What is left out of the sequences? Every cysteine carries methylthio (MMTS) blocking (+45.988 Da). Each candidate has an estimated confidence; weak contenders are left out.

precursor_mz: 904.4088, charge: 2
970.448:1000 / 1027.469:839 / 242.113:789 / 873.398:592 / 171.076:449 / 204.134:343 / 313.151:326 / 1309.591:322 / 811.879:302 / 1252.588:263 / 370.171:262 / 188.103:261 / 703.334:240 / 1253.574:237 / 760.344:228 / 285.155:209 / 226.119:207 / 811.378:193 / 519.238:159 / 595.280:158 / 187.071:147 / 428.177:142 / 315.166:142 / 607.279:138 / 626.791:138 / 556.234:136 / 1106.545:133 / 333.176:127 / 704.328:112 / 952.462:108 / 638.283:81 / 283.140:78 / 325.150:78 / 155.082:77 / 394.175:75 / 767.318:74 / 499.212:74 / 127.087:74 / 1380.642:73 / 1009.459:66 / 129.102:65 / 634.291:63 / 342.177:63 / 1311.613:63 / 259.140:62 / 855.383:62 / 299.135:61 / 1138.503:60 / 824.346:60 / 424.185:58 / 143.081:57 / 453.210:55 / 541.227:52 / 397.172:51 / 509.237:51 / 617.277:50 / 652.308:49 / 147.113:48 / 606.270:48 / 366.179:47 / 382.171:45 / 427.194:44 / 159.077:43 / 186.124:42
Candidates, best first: {"GEPGSAGPQGPP(ox)GPSGEEGK": "fairly confident"}
PTMs: oxidation on P12
Theoretical neutral mass: 1806.8020 Da
Precursor error: +0.6 ppm
Explained intensity: 82%
Bond coverage: 14 of 19
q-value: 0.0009
Source protein: Collagen alpha-2(I) chain (COL1A2, P08123)
Protein's organism: Homo sapiens
Order not shown by the fragments: G1-E2, P3-S5, P8-Q9, G16-E17
Identified fragments: 147.11 = y1, 204.13 = y2, 333.18 = y3, 519.24 = y5, 606.27 = y6, 703.33 = y7, 760.34 = y8, 873.40 = y9, 970.45 = y10, 1027.47 = y11, 1252.59 = y13, 626.79 = y13(2+), 1309.59 = y14, 1380.64 = y15, 811.38 = y18(2+), 187.07 = b2, 428.18 = b5, 499.21 = b6, 556.23 = b7, 129.10 = y1-H2O, 186.12 = y2-H2O, 315.17 = y3-H2O, 855.38 = y9-H2O, 1009.46 = y11-H2O, 1138.50 = y12-NH3, 159.08 = a2, 127.09 = int PG-CO, 143.08 = int P(ox)G-CO, 155.08 = int PG, 171.08 = int P(ox)G, 226.12 = int PQ, 242.11 = int PGS, 283.14 = int GPQ, 299.14 = int GPSG, 313.15 = int PGSA, 325.15 = int GPP(ox)G, 370.17 = int PGSAG, 509.24 = int PP(ox)GPSG, 541.23 = int P(ox)GPSGE, 704.33 = y7 M+1, 811.88 = y18(2+) M+1, 1253.57 = y13 M+1

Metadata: In terms of species, the sample is from Homo sapiens. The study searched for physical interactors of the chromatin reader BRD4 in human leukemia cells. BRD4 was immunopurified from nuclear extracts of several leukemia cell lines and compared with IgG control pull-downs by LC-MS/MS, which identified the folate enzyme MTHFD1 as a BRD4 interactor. Recorded for this sample: material: nuclear extract of leukemia cells; treatment: IgG control pull-down; extract: BRD4 immunopurification, on-bead digest. The enzyme used for digestion was trypsin. Instrument: Q Exactive (fragmentation by HCD).